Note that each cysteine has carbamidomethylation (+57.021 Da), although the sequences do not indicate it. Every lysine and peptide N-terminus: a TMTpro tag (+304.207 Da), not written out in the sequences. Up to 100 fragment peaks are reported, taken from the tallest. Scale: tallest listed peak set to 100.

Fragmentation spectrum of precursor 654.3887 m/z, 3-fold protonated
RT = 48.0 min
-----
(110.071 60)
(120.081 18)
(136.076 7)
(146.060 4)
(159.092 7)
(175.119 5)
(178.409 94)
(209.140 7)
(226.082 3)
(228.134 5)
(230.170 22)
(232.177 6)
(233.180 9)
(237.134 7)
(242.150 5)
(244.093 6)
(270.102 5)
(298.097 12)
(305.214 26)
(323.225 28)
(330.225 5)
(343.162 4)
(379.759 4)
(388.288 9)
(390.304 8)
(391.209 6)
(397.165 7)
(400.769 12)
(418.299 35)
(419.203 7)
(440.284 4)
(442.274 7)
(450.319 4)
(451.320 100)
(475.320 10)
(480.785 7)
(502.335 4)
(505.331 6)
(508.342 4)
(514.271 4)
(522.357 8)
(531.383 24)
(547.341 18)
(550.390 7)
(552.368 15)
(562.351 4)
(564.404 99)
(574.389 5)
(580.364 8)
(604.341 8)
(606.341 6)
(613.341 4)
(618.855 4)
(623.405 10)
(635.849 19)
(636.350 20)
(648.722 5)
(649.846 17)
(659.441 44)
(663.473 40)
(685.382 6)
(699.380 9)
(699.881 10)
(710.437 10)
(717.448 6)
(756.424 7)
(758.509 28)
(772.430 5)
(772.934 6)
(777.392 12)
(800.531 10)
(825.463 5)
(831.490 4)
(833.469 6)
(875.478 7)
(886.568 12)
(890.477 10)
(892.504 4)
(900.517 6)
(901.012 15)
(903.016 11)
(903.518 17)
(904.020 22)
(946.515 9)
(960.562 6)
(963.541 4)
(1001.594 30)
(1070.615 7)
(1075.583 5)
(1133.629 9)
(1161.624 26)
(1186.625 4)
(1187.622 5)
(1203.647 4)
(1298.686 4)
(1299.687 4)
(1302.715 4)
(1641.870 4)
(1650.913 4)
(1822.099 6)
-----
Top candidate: LLQVQDCHVLK
ID confidence: confident
Close rivals: none in contention
Chemical formula: C75[13C]14H151N19[15N]4O23S | Mass error: +0.9 ppm | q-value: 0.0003 | Protein: Large ribosomal subunit protein uL3m (MRPL3, P09001) | Protein positions: 121-131 | Species: Homo sapiens | Termini: one end was not made by the enzyme
Interpreted peaks: {"110.07": "immonium H", "209.14": "internal HV-CO", "228.13": "internal QV", "237.13": "internal HV", "242.15": "internal LQ", "244.09": "internal QD", "270.10": "internal CH-CO", "298.10": "internal CH", "305.21": "cleaved tag", "343.16": "internal VQD", "390.30": "a1", "397.17": "internal CHV", "400.77": "y4 2+", "418.30": "b1", "451.32": "y1", "480.79": "y5 2+", "531.38": "b2", "564.40": "y2", "649.85": "b8 2+", "659.44": "b3", "663.47": "y3", "699.38": "b9 2+", "699.88": "b9 2+ M+1", "758.51": "b4", "772.43": "y10 2+", "772.93": "y10 2+ M+1", "800.53": "y4", "886.57": "b5", "960.56": "y5", "1001.59": "b6", "1075.58": "y6", "1133.63": "a7", "1161.62": "b7", "1186.63": "y7-NH3", "1187.62": "y7-NH3 M+1", "1203.65": "y7", "1298.69": "b8", "1299.69": "b8 M+1", "1302.72": "y8"}

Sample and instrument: Species sampled: Homo sapiens. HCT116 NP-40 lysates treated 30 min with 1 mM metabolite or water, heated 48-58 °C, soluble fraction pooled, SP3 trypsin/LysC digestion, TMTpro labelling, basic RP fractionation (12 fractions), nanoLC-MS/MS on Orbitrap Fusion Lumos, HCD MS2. Recorded for this sample: strain: HCT116; material: cell lysate; extract: soluble fraction after 48-58 °C heat gradient; multiplexed treatments: water control, O-acetyl-ADP-ribose, ADP-ribose, nicotinamide, NAD, AMP (1 mM each). Protease used: trypsin. Fragment spectra were generated by HCD and measured on Orbitrap Fusion Lumos.